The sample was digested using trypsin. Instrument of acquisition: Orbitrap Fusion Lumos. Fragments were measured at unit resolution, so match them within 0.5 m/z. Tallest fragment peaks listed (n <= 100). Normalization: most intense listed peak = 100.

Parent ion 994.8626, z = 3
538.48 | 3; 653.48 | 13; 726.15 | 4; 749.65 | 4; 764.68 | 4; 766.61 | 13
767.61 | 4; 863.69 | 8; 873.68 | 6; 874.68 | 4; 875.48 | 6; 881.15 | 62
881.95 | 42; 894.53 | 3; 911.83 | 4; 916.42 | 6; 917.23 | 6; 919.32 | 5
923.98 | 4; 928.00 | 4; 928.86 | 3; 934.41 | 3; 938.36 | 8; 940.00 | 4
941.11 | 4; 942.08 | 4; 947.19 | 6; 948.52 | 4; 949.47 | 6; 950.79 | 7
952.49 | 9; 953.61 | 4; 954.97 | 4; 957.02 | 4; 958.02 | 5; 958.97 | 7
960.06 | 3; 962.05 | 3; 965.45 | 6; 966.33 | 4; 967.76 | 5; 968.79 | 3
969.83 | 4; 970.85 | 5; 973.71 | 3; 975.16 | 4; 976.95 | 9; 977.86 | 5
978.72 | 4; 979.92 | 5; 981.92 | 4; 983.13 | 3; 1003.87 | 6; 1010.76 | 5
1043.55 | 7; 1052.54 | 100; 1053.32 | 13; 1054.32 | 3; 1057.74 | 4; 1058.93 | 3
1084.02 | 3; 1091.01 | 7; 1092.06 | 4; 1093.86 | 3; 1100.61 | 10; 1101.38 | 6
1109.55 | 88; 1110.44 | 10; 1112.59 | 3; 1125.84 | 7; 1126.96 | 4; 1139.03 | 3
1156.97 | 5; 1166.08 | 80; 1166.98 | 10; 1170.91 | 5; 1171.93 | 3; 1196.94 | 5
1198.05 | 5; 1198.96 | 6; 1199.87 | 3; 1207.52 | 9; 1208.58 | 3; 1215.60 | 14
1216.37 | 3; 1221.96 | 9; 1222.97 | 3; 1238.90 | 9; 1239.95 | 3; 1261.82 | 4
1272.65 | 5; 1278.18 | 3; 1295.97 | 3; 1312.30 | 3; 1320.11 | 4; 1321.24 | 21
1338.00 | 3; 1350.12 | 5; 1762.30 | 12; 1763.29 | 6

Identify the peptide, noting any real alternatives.
LGGDPNVINPMIPVDLVIDHSVQVDVAR
Confidence: 0.99
Also possible: none

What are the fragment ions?
873.68 -> y8, 1010.76 -> y9 +H, 1125.84 -> y10 +D, 1238.90 -> y11 +I, 1338.00 -> y12 +V, 1762.30 -> y16, 1003.87 -> y18 2+ +MI, 1052.54 -> y19 2+ +P, 1109.55 -> y20 2+ +N, 1166.08 -> y21 2+ +I, 1215.60 -> y22 2+ +V, 881.15 -> y24 3+ +PN, 653.48 -> b7, 766.61 -> b8 +I, 1221.96 -> b12, 749.65 -> b8-NH3, 767.61 -> b8 iso1, 874.68 -> y8 iso1, 1126.96 -> y10 iso1, 1222.97 -> b12 iso1, 1239.95 -> y11 iso1, 1763.29 -> y16 iso1